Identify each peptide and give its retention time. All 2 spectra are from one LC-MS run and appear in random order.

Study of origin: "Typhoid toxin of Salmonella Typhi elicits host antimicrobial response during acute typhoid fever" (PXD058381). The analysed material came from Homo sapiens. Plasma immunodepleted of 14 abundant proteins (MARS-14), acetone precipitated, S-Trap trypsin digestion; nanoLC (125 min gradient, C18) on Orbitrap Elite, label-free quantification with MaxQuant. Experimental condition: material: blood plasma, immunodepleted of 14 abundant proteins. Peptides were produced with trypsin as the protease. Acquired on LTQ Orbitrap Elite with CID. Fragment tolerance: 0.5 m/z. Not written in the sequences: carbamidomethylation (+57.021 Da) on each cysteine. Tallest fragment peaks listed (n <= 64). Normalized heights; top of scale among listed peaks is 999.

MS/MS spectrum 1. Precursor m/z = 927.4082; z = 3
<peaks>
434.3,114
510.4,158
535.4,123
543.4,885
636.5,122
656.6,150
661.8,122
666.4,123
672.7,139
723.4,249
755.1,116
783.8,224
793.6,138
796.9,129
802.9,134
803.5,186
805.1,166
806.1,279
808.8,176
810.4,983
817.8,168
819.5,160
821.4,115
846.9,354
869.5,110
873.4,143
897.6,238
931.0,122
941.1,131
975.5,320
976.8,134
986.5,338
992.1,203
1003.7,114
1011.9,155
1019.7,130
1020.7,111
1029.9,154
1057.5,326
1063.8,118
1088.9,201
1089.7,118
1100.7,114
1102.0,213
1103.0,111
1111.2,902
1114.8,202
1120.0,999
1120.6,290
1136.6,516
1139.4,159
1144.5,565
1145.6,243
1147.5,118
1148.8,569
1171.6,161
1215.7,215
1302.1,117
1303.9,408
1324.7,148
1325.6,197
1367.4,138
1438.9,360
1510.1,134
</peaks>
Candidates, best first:
#1 KFGGTICSGDIWDQASCSSSTTCVR, secure, 99%
Labelled peaks:
434.3	y3
535.4	y4
636.5	y5
661.8	b12^2
723.4	y6
810.4	y7
897.6	y8
1057.5	y9
1088.9	y19^2
1136.6	b11
1144.5	y10
1215.7	y22-H2O^2 or y11
1303.9	b24^2
1325.6	y12-H2O
Eluted at 60.2 min

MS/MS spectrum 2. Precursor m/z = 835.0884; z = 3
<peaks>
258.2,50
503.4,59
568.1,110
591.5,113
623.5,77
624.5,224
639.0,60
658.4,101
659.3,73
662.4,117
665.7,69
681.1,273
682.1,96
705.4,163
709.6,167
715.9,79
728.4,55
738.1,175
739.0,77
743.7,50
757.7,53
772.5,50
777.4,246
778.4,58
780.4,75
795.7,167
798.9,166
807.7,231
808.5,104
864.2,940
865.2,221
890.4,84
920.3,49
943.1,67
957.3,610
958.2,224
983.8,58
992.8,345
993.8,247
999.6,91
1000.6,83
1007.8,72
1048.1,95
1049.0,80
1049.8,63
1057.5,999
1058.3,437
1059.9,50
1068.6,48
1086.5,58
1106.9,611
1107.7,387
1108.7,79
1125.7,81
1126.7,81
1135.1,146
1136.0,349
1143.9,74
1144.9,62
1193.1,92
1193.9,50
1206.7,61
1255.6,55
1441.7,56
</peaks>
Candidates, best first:
#1 ERGPEEEHLGILGPVIWAEVGDT, secure, 99%
Labelled peaks:
258.2	a2
568.1	b10^2
591.5	y6
624.5	b11^2
662.4	b18^3
681.1	b12^2
709.6	b13^2
738.1	b20^3
777.4	y7
778.4	y7 13C
795.7	b22^3
807.7	b15^2
864.2	b16^2
890.4	y8
957.3	b17^2
992.8	b18^2
1048.1	b19-H2O^2
1057.5	b19^2
1068.6	y10-H2O
1086.5	y10
1106.9	b20^2
1135.1	b21^2
Eluted at 104.8 min